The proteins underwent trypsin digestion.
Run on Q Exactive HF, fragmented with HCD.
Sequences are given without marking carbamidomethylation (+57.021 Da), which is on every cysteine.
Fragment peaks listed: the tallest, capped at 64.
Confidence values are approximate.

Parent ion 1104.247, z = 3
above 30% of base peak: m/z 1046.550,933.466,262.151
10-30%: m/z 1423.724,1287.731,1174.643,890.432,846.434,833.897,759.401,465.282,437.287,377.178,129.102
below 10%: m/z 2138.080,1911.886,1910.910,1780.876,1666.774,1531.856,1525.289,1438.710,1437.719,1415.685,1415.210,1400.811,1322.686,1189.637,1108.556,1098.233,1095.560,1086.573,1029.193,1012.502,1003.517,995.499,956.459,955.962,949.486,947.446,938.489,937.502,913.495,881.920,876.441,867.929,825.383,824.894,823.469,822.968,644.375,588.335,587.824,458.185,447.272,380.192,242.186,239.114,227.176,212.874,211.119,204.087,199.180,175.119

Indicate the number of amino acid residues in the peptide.
Residue count: 30.

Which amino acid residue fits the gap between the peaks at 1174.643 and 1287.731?
A difference of 113.088 is observed; it matches leucine or isoleucine (L/I), residue mass 113.084.

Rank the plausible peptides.
- IITHPNFNGNTLDNDIMLIKLSSPATLN[Deamidated]SR | firm

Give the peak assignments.
y1 at 175.119; a2 at 199.180; int TH-CO at 211.119; b2 at 227.176; int TH at 239.114; int IK at 242.186; y2 at 262.151; y3 at 377.178; a4 at 437.287; b4-H2O at 447.272; b4 at 465.282; y11++ at 587.824; y12++ at 644.375; y7 at 759.401; y15++ at 822.968; y15++ M+1 at 823.469; b15-H2O++ at 824.894; b15-NH3++ at 825.383; b15++ at 833.897; y8 at 846.434; b16-NH3++ at 881.920; b16++ at 890.432; y9 at 933.466; b8 at 937.502; b17-NH3++ at 947.446; b17++ at 955.962; b17++ M+1 at 956.459; b18++ at 1012.502; y10 at 1046.550; prec-H2O+++ at 1098.233; b10 at 1108.556; y11 at 1174.643; b21++ at 1189.637; y12 at 1287.731; b12 at 1322.686; y13 at 1400.811; y26-NH3++ at 1415.210; y26++ at 1423.724; b13 at 1437.719; b13 M+1 at 1438.710; b28++ at 1525.289; y14 at 1531.856; b15 at 1666.774; b17 at 1910.910

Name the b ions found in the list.
b2, b4, b8, b10, b12, b13, b15, b16, b17, b18, b21 and b28.